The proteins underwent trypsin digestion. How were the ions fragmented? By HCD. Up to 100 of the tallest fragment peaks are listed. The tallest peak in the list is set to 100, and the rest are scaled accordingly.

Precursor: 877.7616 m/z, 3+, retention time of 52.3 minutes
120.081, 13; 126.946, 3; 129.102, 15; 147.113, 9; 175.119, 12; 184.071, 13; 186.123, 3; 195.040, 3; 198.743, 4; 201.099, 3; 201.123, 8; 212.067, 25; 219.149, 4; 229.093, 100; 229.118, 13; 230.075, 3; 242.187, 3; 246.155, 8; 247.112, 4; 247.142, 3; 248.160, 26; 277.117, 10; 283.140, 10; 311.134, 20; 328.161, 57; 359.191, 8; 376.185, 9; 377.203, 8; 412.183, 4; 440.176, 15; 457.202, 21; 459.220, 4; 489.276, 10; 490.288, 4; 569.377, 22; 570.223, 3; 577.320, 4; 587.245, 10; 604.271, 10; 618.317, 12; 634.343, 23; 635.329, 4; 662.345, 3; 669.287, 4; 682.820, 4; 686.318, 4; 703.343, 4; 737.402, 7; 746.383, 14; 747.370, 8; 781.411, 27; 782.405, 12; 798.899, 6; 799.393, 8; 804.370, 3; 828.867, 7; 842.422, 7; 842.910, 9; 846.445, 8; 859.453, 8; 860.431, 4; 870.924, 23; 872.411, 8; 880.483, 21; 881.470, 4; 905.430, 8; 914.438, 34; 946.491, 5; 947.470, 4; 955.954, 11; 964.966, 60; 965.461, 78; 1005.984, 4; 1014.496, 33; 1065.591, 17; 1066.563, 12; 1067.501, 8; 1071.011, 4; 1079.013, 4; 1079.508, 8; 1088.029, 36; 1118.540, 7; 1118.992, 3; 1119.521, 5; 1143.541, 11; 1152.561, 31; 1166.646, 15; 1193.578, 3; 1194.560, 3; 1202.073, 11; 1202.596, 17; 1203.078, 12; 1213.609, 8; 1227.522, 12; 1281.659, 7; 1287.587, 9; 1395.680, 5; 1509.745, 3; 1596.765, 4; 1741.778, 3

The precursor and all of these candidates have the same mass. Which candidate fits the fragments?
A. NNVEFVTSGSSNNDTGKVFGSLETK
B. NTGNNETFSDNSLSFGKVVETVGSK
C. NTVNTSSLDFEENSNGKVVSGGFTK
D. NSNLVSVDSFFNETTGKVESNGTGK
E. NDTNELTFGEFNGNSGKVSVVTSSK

Option: A; peptide: NNVEFVTSGSSNNDTGKVFGSLETK. Matched b and y fragment ions: 27 for A, 2 for B, 4 for C, 1 for D and 2 for E.

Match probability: 90%
Interpreted peaks: {"120.081": "Imm-F", "129.102": "y1-H2O", "147.113": "y1", "186.123": "internal GK", "201.099": "a2", "201.123": "internal VT", "212.067": "b2-NH3", "219.149": "internal FV-CO", "229.093": "b2", "229.118": "internal VE", "247.142": "internal FV", "248.160": "y2", "277.117": "internal EF", "311.134": "b3-NH3", "328.161": "b3", "359.191": "y3-H2O", "376.185": "internal VEF", "377.203": "y3", "440.176": "b4-NH3", "457.202": "b4", "490.288": "y4", "577.320": "y5", "587.245": "b5-NH3", "604.271": "b5", "634.343": "y6", "686.318": "b6-NH3", "703.343": "b6", "746.383": "y14-H2O²⁺", "781.411": "y7", "798.899": "y15²⁺", "842.422": "y16²⁺", "870.924": "y17²⁺", "880.483": "y8", "905.430": "y18-H2O²⁺", "914.438": "y18²⁺", "955.954": "y19-H2O²⁺", "964.966": "y19²⁺", "965.461": "y19²⁺ M+1", "1005.984": "y20-NH3²⁺", "1014.496": "y20²⁺", "1065.591": "y10", "1079.013": "y21-H2O²⁺", "1079.508": "y21-NH3²⁺", "1088.029": "y21²⁺", "1119.521": "b22-NH3²⁺", "1143.541": "y22-H2O²⁺", "1152.561": "y22²⁺", "1166.646": "y11", "1193.578": "y23-NH3²⁺", "1202.073": "y23²⁺", "1281.659": "y12", "1509.745": "y14", "1596.765": "y15"}